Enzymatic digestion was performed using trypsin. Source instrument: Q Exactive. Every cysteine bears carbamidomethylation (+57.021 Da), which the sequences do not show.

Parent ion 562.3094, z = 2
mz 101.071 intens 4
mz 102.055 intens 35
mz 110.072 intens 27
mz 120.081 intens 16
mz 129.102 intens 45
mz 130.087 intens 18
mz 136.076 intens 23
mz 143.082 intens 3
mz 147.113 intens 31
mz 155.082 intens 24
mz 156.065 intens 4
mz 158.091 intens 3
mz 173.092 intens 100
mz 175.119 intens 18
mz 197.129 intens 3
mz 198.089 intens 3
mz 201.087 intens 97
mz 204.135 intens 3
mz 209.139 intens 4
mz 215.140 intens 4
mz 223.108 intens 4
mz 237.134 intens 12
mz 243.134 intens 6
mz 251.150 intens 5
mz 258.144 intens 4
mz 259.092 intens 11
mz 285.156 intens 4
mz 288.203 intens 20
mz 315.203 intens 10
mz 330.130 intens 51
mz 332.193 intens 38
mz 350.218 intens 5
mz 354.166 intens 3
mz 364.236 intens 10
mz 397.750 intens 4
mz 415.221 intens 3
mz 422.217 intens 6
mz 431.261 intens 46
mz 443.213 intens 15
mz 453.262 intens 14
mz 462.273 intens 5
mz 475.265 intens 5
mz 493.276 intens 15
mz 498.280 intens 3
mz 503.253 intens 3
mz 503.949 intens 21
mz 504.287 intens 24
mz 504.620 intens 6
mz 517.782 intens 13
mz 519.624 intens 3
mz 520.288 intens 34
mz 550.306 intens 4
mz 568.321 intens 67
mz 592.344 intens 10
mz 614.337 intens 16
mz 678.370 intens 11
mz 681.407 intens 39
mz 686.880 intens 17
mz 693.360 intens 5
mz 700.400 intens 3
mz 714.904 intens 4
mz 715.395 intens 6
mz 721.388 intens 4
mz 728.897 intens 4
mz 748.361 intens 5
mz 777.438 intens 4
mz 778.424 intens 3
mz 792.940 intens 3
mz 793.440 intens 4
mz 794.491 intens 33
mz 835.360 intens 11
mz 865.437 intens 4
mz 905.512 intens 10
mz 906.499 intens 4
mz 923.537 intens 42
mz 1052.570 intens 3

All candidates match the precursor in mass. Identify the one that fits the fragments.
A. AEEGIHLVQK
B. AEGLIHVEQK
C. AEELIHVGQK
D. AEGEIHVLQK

Candidate C, AEELIHVGQK.

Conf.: very high
Fragment ions: 101.071 = immonium Q | 102.055 = immonium E | 110.072 = immonium H | 129.102 = y1-H2O | 130.087 = y1-NH3 | 147.113 = y1 | 173.092 = a2 | 201.087 = b2 | 209.139 = int HV-CO | 215.140 = int EL-CO | 237.134 = int HV | 243.134 = int EL | 251.150 = int IH | 258.144 = y2-NH3 | 259.092 = int EE | 285.156 = int VGQ | 330.130 = b3 | 332.193 = y3 | 350.218 = int IHV | 364.236 = int LIH | 397.750 = y7 2+ | 415.221 = a4 | 422.217 = int HVGQ | 431.261 = y4 | 443.213 = b4 | 453.262 = y8-H2O 2+ | 462.273 = y8 2+ | 493.276 = int ELIH | 517.782 = y9-H2O 2+ | 568.321 = y5 | 681.407 = y6 | 693.360 = b6 | 794.491 = y7 | 905.512 = y8-H2O | 906.499 = y8-NH3 | 923.537 = y8 | 1052.570 = y9